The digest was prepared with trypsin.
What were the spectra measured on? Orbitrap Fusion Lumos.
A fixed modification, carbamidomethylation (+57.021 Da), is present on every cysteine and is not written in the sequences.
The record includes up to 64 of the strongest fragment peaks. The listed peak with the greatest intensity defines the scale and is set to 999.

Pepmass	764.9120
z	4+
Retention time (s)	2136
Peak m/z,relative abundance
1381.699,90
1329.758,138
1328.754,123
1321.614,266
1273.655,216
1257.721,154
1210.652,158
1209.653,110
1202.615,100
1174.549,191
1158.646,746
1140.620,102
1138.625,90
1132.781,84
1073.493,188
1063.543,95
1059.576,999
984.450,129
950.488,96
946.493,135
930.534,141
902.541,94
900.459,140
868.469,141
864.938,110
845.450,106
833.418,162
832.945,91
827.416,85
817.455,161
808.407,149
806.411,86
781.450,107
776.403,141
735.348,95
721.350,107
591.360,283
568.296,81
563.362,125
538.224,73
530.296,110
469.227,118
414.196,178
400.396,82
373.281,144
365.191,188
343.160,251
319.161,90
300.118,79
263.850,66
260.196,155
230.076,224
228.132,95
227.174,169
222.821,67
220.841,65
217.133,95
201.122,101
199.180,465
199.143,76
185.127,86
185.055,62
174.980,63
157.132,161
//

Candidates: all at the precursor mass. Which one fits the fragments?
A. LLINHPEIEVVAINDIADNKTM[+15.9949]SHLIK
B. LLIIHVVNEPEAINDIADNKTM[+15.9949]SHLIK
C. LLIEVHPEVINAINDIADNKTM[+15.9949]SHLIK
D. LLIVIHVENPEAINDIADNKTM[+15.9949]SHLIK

(A)

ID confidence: 99%
Assigned peaks: [(1059.576, "b(9)"), (1158.646, "b(10)"), (199.180, "a(2)"), (591.360, "b(5)"), (343.160, "int. IND"), (230.076, "int. ND"), (1273.655, "y(11)"), (365.191, "int. INH"), (414.196, "int. AIND"), (227.174, "b(2)"), (157.132, "int. AI-CO"), (817.455, "b(7)"), (1210.652, "y(11)-CH4SO iso1"), (260.196, "y(2)"), (1257.721, "b(11)"), (808.407, "y(14)(2+)"), (373.281, "y(3)"), (868.469, "y(16)-CH4SO(2+)"), (930.534, "b(8)"), (776.403, "y(14)-CH4SO(2+)"), (900.459, "y(16)(2+)"), (1329.758, "b(12) iso1"), (563.362, "a(5)"), (1328.754, "b(12)"), (469.227, "int. PEIE"), (864.938, "y(15)(2+)"), (1209.653, "y(11)-CH4SO"), (530.296, "b(9)(2+)"), (781.450, "y(7)-CH4SO"), (845.450, "y(7)"), (1202.615, "y(10)"), (228.132, "int. IN"), (902.541, "a(8)"), (832.945, "y(15)-CH4SO(2+)"), (185.127, "int. AI"), (568.296, "int. PEIEV"), (199.143, "int. VV")]